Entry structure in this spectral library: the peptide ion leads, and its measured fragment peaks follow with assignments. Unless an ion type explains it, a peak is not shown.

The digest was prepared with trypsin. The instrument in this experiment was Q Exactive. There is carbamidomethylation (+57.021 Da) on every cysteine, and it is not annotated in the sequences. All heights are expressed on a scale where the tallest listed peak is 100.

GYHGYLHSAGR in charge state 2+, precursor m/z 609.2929
86.097 49 imm L/I
110.072 52 imm H
136.076 3 imm Y
175.120 3 y1+
193.097 2 a2+
195.088 11 int. HG
221.093 2 b2+
340.141 23 b3-H2O+
358.151 13 b3+
390.210 9 y4+
415.172 3 b4+
430.725 2 y8++
471.235 10 int. HGYL
510.242 4 y5-NH3+
527.269 26 y5+
640.352 25 y6+
803.420 14 y7+
860.437 100 y8+
997.495 43 y9+
Confidence: near certain

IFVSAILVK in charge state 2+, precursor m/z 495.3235
72.082 13 imm V
84.081 5 imm K-NH3
86.097 100 imm L/I
120.081 34 imm F
129.103 9 y1-H2O+
130.086 5 y1-NH3+
147.113 12 y1+
227.175 3 int. IL
233.165 40 a2+
240.135 6 int. VSA-H2O
246.182 7 y2+
258.145 10 int. VSA
261.160 17 b2+
272.161 11 int. SAI
359.266 9 y3+
371.229 11 int. VSAI
385.246 9 int. SAIL
518.298 3 b5+
630.420 20 y6+
729.488 29 y7+
876.557 11 y8+
Confidence: near certain

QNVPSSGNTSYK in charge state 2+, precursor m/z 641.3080
101.071 3 a1+
129.102 12 y1-H2O+
130.086 5 y1-NH3+
136.076 7 imm Y
147.113 13 y1+
215.115 2 a2+
225.098 22 b2-H2O+
226.082 12 b2-NH3+
243.109 25 b2+
292.166 6 y2-H2O+
310.176 46 y2+
324.168 11 b3-H2O+
325.151 4 b3-NH3+
342.178 7 b3+
470.724 9 y9++
498.256 2 y4+
632.303 3 precursor-H2O++
669.320 5 y6+
756.354 14 y7+
843.386 17 y8+
922.429 5 y9-H2O+
940.438 100 y9+
1039.503 4 y10+
Confidence: near certain

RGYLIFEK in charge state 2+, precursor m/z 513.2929
84.045 5 imm E-H2O
84.081 36 imm K-NH3
86.097 38 imm L/I
101.108 2 imm K
102.055 21 imm E
112.087 2 imm R-NH3
120.081 63 imm F
129.102 34 y1-H2O+
130.086 37 y1-NH3+
136.076 3 imm Y
147.113 37 y1+
249.123 7 int. FE-CO
258.145 24 y2-H2O+
276.155 9 y2+
277.119 4 int. FE
360.166 2 b3-NH3+
377.195 6 b3+
423.224 11 y3+
431.230 3 b7-H2O++
462.282 16 a4+
473.253 7 b4-NH3+
490.278 60 b4+
575.367 63 a5+
586.336 8 b5-NH3+
603.361 100 b5+
722.436 69 a6+
733.403 5 b6-NH3+
750.431 53 b6+
851.478 56 a7+
862.447 5 b7-NH3+
879.472 36 b7+
1025.577 57 precursor+
Confidence: near certain